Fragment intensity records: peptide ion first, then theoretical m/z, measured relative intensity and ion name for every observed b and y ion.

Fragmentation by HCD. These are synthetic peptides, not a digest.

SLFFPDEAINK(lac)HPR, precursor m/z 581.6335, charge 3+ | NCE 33
175.119 = 209 "y1"
201.123 = 732 "b2"
272.172 = 714 "y2"
348.192 = 273 "b3"
362.198 = 35 "y5++"
409.231 = 337 "y3"
418.741 = 45 "y6++"
454.259 = 86 "y7++"
495.260 = 27 "b4"
518.780 = 133 "y8++"
576.294 = 147 "y9++"
609.347 = 206 "y4"
624.820 = 999 "y10++"
698.354 = 193 "y11++"
723.390 = 701 "y5"
736.364 = 148 "b12++"
771.889 = 31 "y12++"
836.474 = 452 "y6"
907.511 = 336 "y7"
1036.553 = 297 "y8"
1134.547 = 39 "b10"
1151.580 = 395 "y9"
1248.633 = 400 "y10"

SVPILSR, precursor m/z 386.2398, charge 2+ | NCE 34
175.119 = 739 "y1"
187.108 = 111 "b2"
262.151 = 105 "y2"
293.190 = 262 "y5++"
375.235 = 999 "y3"
488.319 = 774 "y4"
585.372 = 876 "y5"

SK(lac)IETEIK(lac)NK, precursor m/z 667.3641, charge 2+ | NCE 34
147.113 = 95 "y1"
261.156 = 170 "y2"
288.155 = 999 "b2"
316.169 = 7 "b5++"
401.239 = 200 "b3"
461.272 = 373 "y3"
530.282 = 29 "b4"
574.356 = 183 "y4"
623.848 = 5 "y9++"
631.330 = 8 "b5"
703.398 = 100 "y5"
760.372 = 6 "b6"
804.446 = 309 "y6"
873.456 = 7 "b7"
933.489 = 563 "y7"
1046.573 = 676 "y8"
1073.573 = 6 "b8"

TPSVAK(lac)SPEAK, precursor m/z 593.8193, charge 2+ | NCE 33
147.113 = 441 "y1"
199.108 = 420 "b2"
218.150 = 340 "y2"
286.140 = 663 "b3"
347.193 = 31 "y3"
366.200 = 15 "y6++"
372.200 = 26 "b7++"
385.208 = 116 "b4"
401.719 = 52 "y7++"
444.245 = 582 "y4"
451.253 = 25 "y8++"
456.245 = 115 "b5"
485.248 = 25 "b9++"
531.277 = 494 "y5"
543.295 = 467 "y10++"
656.361 = 56 "b6"
731.393 = 375 "y6"
802.430 = 999 "y7"
901.499 = 357 "y8"
969.489 = 32 "b9"
988.531 = 739 "y9"
1085.584 = 74 "y10"

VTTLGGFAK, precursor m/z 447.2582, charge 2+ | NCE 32
147.113 = 241 "y1"
201.123 = 489 "b2"
218.150 = 163 "y2"
240.134 = 51 "y5++"
296.676 = 40 "y6++"
302.171 = 45 "b3"
365.218 = 41 "y3"
397.724 = 4 "y8++"
422.240 = 98 "y4"
479.261 = 672 "y5"
592.345 = 314 "y6"
693.393 = 999 "y7"
747.404 = 10 "b8"
794.441 = 455 "y8"

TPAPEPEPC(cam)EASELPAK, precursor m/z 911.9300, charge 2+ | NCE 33
147.113 = 276 "y1"
199.108 = 720 "b2"
218.150 = 213 "y2"
270.145 = 347 "b3"
315.203 = 999 "y3"
428.287 = 87 "y4"
496.240 = 205 "b5"
551.266 = 551 "y10++"
644.361 = 126 "y6"
664.314 = 451 "y12++"
722.336 = 185 "b7"
777.361 = 233 "y14++"
812.880 = 79 "y15++"
844.441 = 106 "y8"
1004.472 = 79 "y9"
1101.525 = 853 "y10"
1327.620 = 772 "y12"
1553.715 = 276 "y14"
1624.752 = 154 "y15"

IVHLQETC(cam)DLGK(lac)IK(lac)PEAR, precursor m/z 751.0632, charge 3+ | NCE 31
175.119 = 420 "y1"
188.103 = 11 "y3++"
213.160 = 49 "b2"
236.629 = 59 "y4++"
246.156 = 396 "y2"
336.687 = 79 "y5++"
350.219 = 93 "b3"
375.199 = 156 "y3"
393.229 = 17 "y6++"
463.303 = 37 "b4"
472.251 = 999 "y4"
493.287 = 63 "y7++"
521.798 = 34 "y8++"
578.340 = 39 "y9++"
591.361 = 75 "b5"
672.367 = 723 "y5"
720.404 = 86 "b6"
785.452 = 696 "y6"
821.452 = 66 "b7"
985.568 = 90 "y7"
1039.035 = 11 "b17++"
1042.589 = 333 "y8"
1209.593 = 8 "b10"
1266.615 = 66 "b11"
1270.700 = 16 "y10"

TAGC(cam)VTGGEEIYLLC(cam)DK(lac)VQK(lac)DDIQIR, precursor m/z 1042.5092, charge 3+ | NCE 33
175.119 = 490 "y1"
230.114 = 75 "b3"
288.203 = 200 "y2"
416.262 = 522 "y3"
529.346 = 341 "y4"
644.373 = 330 "y5"
647.282 = 62 "b7"
759.400 = 532 "y6"
959.516 = 589 "y7"
1087.574 = 999 "y8"
1186.643 = 560 "y9"
1386.759 = 139 "y10"
1501.786 = 170 "y11"

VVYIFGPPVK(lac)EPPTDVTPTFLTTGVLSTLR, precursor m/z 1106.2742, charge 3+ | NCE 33
175.119 = 107 "y1"
199.144 = 188 "b2"
362.207 = 394 "b3"
389.251 = 50 "y3"
475.292 = 138 "b4"
476.283 = 151 "y4"
589.367 = 137 "y5"
688.435 = 61 "y6"
703.406 = 87 "y13++"
745.457 = 258 "y7"
846.504 = 231 "y8"
947.552 = 487 "y9"
972.555 = 49 "b9"
1008.554 = 294 "y19++"
1060.636 = 275 "y10"
1207.704 = 243 "y11"
1301.714 = 68 "b11"
1308.752 = 85 "y12"
1319.721 = 56 "y24++"
1405.805 = 999 "y13"
1506.853 = 219 "y14"
1720.948 = 70 "y16"

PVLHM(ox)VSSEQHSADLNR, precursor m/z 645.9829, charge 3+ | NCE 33
175.119 = 354 "y1"
197.128 = 828 "b2"
402.246 = 456 "y3"
406.704 = 494 "y7++"
588.310 = 367 "y5"
671.821 = 257 "y12++"
675.342 = 999 "y6"
745.339 = 330 "y13++"
812.401 = 409 "y7"
813.868 = 278 "y14++"
870.410 = 150 "y15++"
1124.541 = 275 "b10"
1243.566 = 340 "y11"
1342.635 = 156 "y12"

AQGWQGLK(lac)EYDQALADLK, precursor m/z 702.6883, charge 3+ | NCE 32
147.113 = 999 "y1"
200.103 = 474 "b2"
257.124 = 328 "b3"
260.197 = 735 "y2"
280.176 = 48 "y5++"
375.224 = 360 "y3"
443.204 = 314 "b4"
446.261 = 379 "y4"
471.246 = 21 "b8++"
518.769 = 161 "y9++"
559.345 = 324 "y5"
571.262 = 343 "b5"
628.284 = 46 "b6"
630.382 = 382 "y6"
674.812 = 117 "b11++"
683.348 = 266 "y11++"
741.368 = 513 "b7"
758.441 = 221 "y7"
832.430 = 20 "y14++"
873.468 = 456 "y8"
925.470 = 28 "y15++"
1036.531 = 278 "y9"
1070.526 = 138 "b9"
1165.573 = 312 "y10"
1233.590 = 102 "b10"
1365.690 = 251 "y11"
1535.795 = 176 "y13"